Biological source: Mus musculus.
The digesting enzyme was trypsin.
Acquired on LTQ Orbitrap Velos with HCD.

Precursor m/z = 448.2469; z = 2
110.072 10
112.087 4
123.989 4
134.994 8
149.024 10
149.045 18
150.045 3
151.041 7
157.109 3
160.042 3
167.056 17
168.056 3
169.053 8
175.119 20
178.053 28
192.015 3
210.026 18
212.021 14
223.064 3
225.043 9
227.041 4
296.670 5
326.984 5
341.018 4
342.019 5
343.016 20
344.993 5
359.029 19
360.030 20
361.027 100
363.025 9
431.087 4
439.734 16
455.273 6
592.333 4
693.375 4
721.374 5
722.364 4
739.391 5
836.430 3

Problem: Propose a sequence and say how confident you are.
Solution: RNALHER, probability 95%

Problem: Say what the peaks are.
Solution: 175.119 [y1 +R]; 739.391 [y6]; 455.273 [b4]; 592.333 [b5 +H]; 296.670 [b5^2]; 721.374 [b6 +E]; 157.109 [y1-H2O]; 722.364 [y6-NH3]; 439.734 [parent-NH3^2]; 110.072 [imm. H]; 112.087 [imm. R-NH3]